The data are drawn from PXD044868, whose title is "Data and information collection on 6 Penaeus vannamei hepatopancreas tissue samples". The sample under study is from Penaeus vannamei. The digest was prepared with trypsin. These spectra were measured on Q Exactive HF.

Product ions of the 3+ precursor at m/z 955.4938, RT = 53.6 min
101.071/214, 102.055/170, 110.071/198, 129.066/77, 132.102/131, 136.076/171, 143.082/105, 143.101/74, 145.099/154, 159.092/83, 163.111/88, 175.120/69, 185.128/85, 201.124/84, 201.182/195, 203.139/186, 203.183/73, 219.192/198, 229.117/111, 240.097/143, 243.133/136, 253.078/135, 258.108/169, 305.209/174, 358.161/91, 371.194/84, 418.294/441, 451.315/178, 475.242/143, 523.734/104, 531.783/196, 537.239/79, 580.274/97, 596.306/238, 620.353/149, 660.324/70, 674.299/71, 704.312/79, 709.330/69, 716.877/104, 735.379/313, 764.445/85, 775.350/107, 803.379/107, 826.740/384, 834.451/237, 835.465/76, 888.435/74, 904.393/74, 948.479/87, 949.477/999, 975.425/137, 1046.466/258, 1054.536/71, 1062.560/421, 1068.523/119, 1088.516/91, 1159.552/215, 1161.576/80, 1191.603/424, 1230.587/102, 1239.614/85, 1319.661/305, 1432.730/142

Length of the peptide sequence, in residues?
25 residues.

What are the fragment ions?
m/z 132.102: y1
m/z 203.139: y2
m/z 418.294: b1
m/z 620.353: b3
m/z 735.379: b4
m/z 834.451: b5
m/z 949.477: b6
m/z 1062.560: b7
m/z 1191.603: b8
m/z 1319.661: b9
m/z 1432.730: b10
m/z 1068.523: b17 2+
m/z 1239.614: b21 2+
m/z 185.128: y2-H2O
m/z 1230.587: b21-H2O 2+
m/z 129.066: internal GA
m/z 143.082: internal AA
m/z 201.124: internal DL-CO
m/z 229.117: internal DL
m/z 240.097: internal EQ-H2O
m/z 243.133: internal LE
m/z 258.108: internal EQ
m/z 358.161: internal DLE
m/z 371.194: internal LEQ
m/z 101.071: immonium Q
m/z 102.055: immonium E
m/z 110.071: immonium H

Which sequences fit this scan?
{"(+304.21)-LSDDVDLEQIAAETHGHVGADLAAL": "99%"}

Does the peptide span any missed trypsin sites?
None were missed.

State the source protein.
vesicle-fusing ATPase (C7M84_002897, A0A423TPP0), residues 385 to 409.